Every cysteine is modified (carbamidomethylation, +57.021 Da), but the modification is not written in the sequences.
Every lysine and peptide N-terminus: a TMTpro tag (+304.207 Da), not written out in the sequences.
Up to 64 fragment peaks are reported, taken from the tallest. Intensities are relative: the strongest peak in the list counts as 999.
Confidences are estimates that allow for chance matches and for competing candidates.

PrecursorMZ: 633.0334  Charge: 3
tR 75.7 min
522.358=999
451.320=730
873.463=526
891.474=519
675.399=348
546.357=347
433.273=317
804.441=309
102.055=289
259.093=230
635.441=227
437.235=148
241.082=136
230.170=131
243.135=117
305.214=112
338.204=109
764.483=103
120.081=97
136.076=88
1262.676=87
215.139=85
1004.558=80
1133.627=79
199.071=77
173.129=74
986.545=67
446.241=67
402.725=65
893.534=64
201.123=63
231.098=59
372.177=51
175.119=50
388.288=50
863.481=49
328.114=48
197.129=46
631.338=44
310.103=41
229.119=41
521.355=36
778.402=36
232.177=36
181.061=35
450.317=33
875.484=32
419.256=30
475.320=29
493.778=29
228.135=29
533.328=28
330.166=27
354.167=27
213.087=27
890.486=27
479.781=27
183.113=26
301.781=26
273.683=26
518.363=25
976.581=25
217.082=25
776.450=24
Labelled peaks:
  102.055 E immonium
  173.129 internal-SI-CO
  183.113 internal-SI-H2O
  199.071 internal-ES-H2O
  201.123 internal-SI
  215.139 internal-LE-CO
  217.082 internal-ES
  231.098 internal-EE-CO
  241.082 internal-EE-H2O
  243.135 internal-LE
  259.093 internal-EE
  305.214 tag ion
  330.166 internal-ESI
  354.167 internal-LEE-H2O
  372.177 internal-LEE
  433.273 b1
  451.320 y1
  518.363 a2
  522.358 y2
  546.357 b2
  635.441 y3
  675.399 b3
  764.483 y4
  776.450 a4
  804.441 b4
  863.481 a5
  873.463 b5-H2O
  891.474 b5
  893.534 y5
  986.545 b6-H2O
  1004.558 b6
Peptide: QLEESIEEIAK
Confidence: very strong, 99%
Formula: C71[13C]14H143N15[15N]4O28
Calculated monoisotopic mass: 1896.0701 Da
Precursor mass error: +4.4 ppm
Matched intensity: 78%
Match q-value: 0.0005
Precursor neutral mass: 1896.078 Da
Order taken from the database: none

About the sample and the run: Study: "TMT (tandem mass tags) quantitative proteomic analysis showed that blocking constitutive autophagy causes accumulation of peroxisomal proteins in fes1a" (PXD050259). The sample is from Arabidopsis thaliana. Enzymatic digestion was performed using trypsin. Acquisition: HCD on Q Exactive HF.